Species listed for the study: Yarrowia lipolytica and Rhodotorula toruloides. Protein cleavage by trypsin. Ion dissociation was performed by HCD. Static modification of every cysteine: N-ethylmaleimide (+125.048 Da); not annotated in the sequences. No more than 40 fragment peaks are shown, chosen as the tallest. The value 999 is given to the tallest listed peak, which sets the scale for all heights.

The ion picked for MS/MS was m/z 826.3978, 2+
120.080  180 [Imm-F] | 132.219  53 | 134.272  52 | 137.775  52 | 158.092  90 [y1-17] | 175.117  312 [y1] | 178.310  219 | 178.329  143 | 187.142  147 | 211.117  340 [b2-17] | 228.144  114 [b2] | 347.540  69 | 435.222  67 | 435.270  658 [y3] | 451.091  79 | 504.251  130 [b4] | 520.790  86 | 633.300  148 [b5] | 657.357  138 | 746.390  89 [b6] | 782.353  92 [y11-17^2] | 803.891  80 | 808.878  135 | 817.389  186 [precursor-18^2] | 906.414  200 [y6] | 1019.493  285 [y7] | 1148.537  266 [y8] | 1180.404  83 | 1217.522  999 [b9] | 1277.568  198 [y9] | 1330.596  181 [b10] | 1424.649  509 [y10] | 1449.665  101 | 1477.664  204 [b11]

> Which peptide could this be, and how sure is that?
ARFEELCQDLFR
Confidence: near certain, 99%
Also possible: none in contention

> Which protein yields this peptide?
Heat shock protein 70 family (YALI1_E00115g, A0A1D8NGJ0, Yarrowia lipolytica), residues 341 to 352; number of other genes with the same peptide: 13.

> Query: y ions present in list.
y1, y3, y6, y7, y8, y9 and y10.

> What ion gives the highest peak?
That peak, m/z 1217.522, is b9: the first 9 residues (ARFEELCQD), charge 1+.